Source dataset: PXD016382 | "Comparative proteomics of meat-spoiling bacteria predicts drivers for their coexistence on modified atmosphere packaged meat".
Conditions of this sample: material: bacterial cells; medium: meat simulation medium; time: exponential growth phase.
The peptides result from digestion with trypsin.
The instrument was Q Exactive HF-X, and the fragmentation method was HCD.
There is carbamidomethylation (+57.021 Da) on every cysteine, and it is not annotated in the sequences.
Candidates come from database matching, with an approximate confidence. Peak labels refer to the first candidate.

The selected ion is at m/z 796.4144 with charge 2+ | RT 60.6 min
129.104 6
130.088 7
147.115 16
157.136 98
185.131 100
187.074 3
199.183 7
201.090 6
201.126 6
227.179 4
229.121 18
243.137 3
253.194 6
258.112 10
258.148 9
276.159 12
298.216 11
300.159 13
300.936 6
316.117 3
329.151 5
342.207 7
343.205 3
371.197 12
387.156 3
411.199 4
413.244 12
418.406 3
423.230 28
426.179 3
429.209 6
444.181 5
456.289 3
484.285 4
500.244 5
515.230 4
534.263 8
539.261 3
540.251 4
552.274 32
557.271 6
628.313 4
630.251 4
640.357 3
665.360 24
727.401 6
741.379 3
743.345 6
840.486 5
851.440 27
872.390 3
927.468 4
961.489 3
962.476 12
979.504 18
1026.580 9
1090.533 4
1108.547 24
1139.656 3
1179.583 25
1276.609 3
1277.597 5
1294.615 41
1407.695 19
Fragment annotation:
129.104	y1-H2O
130.088	y1-NH3
147.115	y1
157.136	a2
185.131	b2
187.074	internal DA
199.183	internal LL-CO
201.090	internal AE
201.126	internal LD-CO
227.179	internal LL
229.121	internal LD
243.137	internal LE
258.112	internal EQ
258.148	y2-H2O
276.159	y2
298.216	b3
300.159	internal LDA
316.117	internal DAE
329.151	internal AEQ
342.207	internal LLD
413.244	b4
423.230	y3
444.181	internal DAEQ
456.289	a5
484.285	b5
515.230	internal AEQW
534.263	y4-H2O
552.274	y4
665.360	y5
851.440	y6
927.468	b8
961.489	y7-H2O
962.476	y7-NH3
979.504	y7
1090.533	y8-H2O
1108.547	y8
1179.583	y9
1276.609	y10-H2O
1277.597	y10-NH3
1294.615	y10
1407.695	y11
Best hit: ALLDAEQWLEFEK
Posterior probability: 0.99
Modifications: none
Elemental formula: C74H110N16O23
Precursor error: +13.4 ppm
Explained intensity: 85%
Protein: Protein translocase subunit SecA (secA, A0A2X0R1Y7)
Residues: 699-711
Protein's organism: Brochothrix thermosphacta
Measured neutral mass: 1590.814 Da